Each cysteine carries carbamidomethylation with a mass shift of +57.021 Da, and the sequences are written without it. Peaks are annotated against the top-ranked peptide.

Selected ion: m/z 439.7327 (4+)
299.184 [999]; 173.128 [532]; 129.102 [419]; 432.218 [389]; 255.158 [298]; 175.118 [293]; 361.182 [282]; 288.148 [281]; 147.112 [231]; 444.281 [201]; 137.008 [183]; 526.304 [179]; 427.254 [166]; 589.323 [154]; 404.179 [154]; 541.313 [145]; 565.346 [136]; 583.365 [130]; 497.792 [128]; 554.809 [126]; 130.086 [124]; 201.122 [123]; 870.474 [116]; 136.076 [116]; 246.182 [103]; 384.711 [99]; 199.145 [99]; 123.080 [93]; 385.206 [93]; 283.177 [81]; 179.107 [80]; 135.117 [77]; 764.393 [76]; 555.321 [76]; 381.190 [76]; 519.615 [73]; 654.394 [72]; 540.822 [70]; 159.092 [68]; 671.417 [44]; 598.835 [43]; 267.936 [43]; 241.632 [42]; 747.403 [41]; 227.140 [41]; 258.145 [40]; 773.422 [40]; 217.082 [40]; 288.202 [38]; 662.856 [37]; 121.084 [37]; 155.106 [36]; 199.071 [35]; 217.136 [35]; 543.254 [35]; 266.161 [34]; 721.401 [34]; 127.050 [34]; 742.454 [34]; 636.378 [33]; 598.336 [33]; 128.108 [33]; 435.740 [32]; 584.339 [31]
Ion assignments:
- 175.118: y1
- 361.182: y3
- 432.218: y4
- 384.711: b7^2
- 497.792: b9^2
- 526.304: b10^2
- 554.809: b11^2
- 598.336: b12^2
- 662.856: b13^2
- 543.254: y5-H2O
- 589.323: b12-H2O^2
- 598.835: b12^2 13C
Assignment: ARRPESALLGGSEAGER [firm]
Monoisotopic mass: 1754.9024 Da
Precursor error: -0.4 ppm
Explained intensity: 22%
Precursor neutral mass: 1754.902 Da
Residues whose order the peaks leave open: A1-A7, G15-E16

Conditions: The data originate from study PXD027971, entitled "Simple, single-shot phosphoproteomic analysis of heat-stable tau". Organisms in this study: Macaca mulatta and Rattus norvegicus. Sample conditions: material: dorsolateral prefrontal cortex; time: 15.5 years of age; age group: young; extract: heat-stable fraction, total lysate (unenriched). The proteins were cleaved with trypsin. These spectra were measured on Q Exactive.